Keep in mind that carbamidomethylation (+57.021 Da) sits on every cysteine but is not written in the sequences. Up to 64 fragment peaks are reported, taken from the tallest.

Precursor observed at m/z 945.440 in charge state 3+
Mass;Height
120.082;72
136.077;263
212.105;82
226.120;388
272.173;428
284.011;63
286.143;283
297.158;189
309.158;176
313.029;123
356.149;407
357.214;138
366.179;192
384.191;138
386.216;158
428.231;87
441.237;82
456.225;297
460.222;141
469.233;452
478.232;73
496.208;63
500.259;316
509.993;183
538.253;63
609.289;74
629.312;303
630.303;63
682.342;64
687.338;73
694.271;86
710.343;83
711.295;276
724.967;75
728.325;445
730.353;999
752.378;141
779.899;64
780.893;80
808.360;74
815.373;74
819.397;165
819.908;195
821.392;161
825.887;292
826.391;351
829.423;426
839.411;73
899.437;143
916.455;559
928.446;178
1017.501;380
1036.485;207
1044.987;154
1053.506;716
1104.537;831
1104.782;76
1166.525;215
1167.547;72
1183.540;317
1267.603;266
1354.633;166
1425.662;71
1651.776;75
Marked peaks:
y2+ +PR 272.17
y3+ +N 386.22
y4+ +N 500.26
y5+ +E 629.31
y6+ +T 730.35
y7+ +V 829.42
y8+ +S 916.46
y9+ +T 1017.50
y10+ +S 1104.54
y11+ +Y 1267.60
y12+ +S 1354.63
y13+ +A 1425.66
y15+ +PQ(+0.98) 1651.78
y15++ 826.39
b3+ +VAD 286.14
b7+ 728.33
b10+ +PPN 1036.49
b11+ +F 1183.54
y8-NH3+ 899.44
y19-H2O++ 1044.99
b7-NH3+ 711.30
b8-NH3+ 808.36
b11-NH3+ 1166.53
internal NP 212.11
internal NPP 309.16
internal PPNF 456.23
imm. F 120.08
imm. Y 136.08
Likeliest peptide: VADVNDNPPNFPQ(+0.98)ASYSTSVTENNPR
Probability correct: 60%
Competing matches: VADVNDNPPNFPQASYSTSVTENNPR at M+1, probability 35%
Protein match: Protocadherin gamma-A5 (PCDHGA5, Q9Y5G8)
Measured neutral mass: 2833.298 Da

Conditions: Sampled organism(s): Homo sapiens. Proteins were digested with trypsin. For these spectra the fragmentation method was HCD.